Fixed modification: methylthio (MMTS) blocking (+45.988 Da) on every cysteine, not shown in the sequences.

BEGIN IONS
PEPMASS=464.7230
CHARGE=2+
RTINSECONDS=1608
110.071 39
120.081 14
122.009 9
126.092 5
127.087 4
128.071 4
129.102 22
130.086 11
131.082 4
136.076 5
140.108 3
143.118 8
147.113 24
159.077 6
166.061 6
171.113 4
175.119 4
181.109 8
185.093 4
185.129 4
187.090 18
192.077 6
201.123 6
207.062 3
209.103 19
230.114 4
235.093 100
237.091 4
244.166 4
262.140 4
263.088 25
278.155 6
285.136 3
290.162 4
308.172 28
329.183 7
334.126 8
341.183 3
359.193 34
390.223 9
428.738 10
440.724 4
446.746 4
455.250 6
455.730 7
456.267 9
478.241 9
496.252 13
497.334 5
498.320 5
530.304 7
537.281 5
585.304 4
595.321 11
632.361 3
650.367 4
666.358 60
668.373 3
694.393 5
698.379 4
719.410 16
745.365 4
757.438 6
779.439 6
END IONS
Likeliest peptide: CLAVHPDK
Confidence: 99%
Formula: C39H65N11O11S2
Monoisotopic mass: 927.4306 Da
Precursor mass error: +0.9 ppm
Intensity explained: 62%
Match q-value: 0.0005
Protein match: Echinoderm microtubule-associated protein-like 4 (Eml4, A0A0G2K2Z0)
Residues: 325-332
Taxon: Rattus norvegicus
Precursor neutral mass: 927.431 Da
Explained peaks:
imm. H: 110.071
a1: 122.009
y1-18: 129.102
y1-17: 130.086
internal AV-28: 143.118
y1: 147.113
internal AV: 171.113
internal LA: 185.129
a2: 235.093
y2: 262.140
b2: 263.088
internal AVH: 308.172
b3: 334.126
y3-18: 341.183
y3: 359.193
y7^2+: 390.223
y4-18: 478.241
y4: 496.252
y5: 595.321
y6: 666.358
y7: 779.439

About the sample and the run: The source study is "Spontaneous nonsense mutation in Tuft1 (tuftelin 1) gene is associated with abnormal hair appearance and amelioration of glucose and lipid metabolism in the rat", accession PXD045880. Organism: Rattus norvegicus. Recorded for this sample: strain: BXH6 recombinant inbred; material: liver; genotype: wild type. For digestion, trypsin was used. Peptides were fragmented with HCD and the spectra were recorded on Orbitrap Exploris 480.